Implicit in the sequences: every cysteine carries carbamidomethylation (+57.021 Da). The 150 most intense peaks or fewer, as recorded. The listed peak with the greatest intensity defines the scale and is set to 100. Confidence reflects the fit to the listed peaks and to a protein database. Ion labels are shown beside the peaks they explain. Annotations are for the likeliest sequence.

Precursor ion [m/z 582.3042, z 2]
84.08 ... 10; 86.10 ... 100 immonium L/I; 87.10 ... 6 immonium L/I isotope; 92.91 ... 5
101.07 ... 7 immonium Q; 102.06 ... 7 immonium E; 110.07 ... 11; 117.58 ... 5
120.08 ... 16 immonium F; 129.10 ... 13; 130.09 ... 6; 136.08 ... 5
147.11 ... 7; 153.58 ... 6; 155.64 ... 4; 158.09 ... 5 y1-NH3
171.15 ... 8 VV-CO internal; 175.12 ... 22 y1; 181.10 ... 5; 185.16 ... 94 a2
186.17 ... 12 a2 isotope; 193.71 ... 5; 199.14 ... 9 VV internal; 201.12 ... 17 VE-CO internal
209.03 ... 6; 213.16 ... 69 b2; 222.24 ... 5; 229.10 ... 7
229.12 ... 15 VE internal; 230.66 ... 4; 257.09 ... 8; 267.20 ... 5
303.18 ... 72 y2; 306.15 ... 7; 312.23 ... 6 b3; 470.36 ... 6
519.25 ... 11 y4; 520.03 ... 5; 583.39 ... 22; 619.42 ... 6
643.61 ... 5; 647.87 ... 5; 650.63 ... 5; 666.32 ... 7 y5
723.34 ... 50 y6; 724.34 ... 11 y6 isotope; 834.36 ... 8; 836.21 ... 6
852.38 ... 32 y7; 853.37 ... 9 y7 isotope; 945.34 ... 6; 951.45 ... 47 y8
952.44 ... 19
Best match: IVVEGFTDQR
Estimated probability: 0.99
Close rivals: n/a
PTMs: none | Chemical formula: C51H82N14O17 | Calculated mass: 1162.5982 Da | Precursor mass error: -3.8 ppm | Bond coverage: 7 of 9 | Species: Nitrospira moscoviensis | Precursor neutral mass: 1162.594 Da

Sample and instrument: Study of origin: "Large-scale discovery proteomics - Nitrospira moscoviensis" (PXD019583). The biological material was derived from Nitrospira moscoviensis. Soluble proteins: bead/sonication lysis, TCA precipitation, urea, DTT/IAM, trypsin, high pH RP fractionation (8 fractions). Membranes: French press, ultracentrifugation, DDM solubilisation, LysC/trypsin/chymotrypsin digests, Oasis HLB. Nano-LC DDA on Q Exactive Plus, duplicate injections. The sample: run type: fraction series; strain: M-1; genome: NZ_CP011801.1; material: cells; medium: NOB mineral salts medium with nitrite; setting: membrane bioreactor, steady state; extract: soluble protein fraction, high pH reversed-phase fractionated; fraction: high pH fraction 8. Digestion: trypsin.